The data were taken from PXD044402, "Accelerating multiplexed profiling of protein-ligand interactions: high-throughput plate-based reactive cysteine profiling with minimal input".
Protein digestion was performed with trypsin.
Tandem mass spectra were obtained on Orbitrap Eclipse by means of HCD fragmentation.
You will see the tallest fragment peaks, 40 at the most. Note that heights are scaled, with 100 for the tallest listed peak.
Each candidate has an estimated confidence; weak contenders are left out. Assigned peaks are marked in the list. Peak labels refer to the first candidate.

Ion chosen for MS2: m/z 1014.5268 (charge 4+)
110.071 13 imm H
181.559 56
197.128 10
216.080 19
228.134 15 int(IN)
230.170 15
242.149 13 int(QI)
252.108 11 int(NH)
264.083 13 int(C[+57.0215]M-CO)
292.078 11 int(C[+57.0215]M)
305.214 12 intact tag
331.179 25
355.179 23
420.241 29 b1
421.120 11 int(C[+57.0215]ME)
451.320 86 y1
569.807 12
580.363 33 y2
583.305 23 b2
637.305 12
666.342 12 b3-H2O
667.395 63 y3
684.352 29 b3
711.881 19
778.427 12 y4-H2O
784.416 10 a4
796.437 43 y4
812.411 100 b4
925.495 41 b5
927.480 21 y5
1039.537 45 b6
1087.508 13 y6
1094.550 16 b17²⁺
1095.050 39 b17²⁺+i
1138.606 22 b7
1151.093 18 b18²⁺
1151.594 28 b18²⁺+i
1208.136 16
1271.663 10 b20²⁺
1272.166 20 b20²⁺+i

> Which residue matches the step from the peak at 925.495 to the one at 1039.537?
Subtraction gives 114.042, which matches the residue mass of asparagine (N) (114.043).

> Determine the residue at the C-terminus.
It is lysine (K).

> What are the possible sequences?
[+304.2071]-DYTQINVGNLELSANHNILQIVDVC[+57.0215]MESEK[+304.2071]
Match confidence: 99%

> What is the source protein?
Probable ATP-dependent RNA helicase DDX17 (DDX17, Q92841), residues 373 to 402.

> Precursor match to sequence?
The theoretical m/z is 1014.5232, which gives an error of +3.6 ppm.